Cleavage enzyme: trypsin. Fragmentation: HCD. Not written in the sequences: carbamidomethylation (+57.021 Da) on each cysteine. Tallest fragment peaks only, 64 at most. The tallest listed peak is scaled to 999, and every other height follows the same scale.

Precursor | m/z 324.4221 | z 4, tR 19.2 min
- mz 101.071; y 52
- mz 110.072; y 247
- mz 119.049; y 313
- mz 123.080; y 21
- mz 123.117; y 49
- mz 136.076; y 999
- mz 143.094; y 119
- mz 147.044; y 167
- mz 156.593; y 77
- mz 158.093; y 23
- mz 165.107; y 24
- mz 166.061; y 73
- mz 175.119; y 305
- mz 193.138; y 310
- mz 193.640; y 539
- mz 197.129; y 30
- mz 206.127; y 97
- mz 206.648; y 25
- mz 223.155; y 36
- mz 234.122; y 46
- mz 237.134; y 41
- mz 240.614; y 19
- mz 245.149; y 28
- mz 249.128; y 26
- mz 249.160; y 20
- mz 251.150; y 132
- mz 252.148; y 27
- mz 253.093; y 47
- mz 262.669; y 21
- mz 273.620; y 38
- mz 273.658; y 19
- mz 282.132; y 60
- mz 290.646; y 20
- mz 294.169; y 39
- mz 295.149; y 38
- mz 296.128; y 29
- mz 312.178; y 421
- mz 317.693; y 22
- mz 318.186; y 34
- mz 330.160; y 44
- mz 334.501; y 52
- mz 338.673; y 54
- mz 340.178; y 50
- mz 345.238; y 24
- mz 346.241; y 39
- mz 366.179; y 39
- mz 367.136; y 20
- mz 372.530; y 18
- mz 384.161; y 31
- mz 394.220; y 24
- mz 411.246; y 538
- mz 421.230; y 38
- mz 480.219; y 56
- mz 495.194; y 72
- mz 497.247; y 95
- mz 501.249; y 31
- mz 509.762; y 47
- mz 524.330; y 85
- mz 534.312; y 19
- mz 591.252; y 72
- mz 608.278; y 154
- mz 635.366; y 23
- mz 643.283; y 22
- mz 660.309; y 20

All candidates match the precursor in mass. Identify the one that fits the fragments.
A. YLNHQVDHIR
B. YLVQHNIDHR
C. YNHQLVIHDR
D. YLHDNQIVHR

YLHDNQIVHR (D).

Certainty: 99%
Fragment annotation: 101.071 (Q immonium) | 110.072 (H immonium) | 136.076 (Y immonium) | 156.593 (y2^2+) | 158.093 (y1-NH3) | 175.119 (y1) | 206.127 (y3^2+) | 223.155 (int. LH-CO) | 237.134 (int. VH) | 249.160 (a2) | 251.150 (int. LH) | 253.093 (int. HD) | 262.669 (y4^2+) | 294.169 (y2-H2O) | 295.149 (y2-NH3) | 312.178 (y2) | 318.186 (y5-NH3^2+) | 340.178 (y8^3+) | 366.179 (int. LHD) | 367.136 (int. HDN) | 394.220 (y3-NH3) | 411.246 (y3) | 480.219 (int. LHDN) | 495.194 (int. HDNQ) | 501.249 (y8-NH3^2+) | 509.762 (y8^2+) | 524.330 (y4) | 635.366 (y5-NH3) | 643.283 (b5)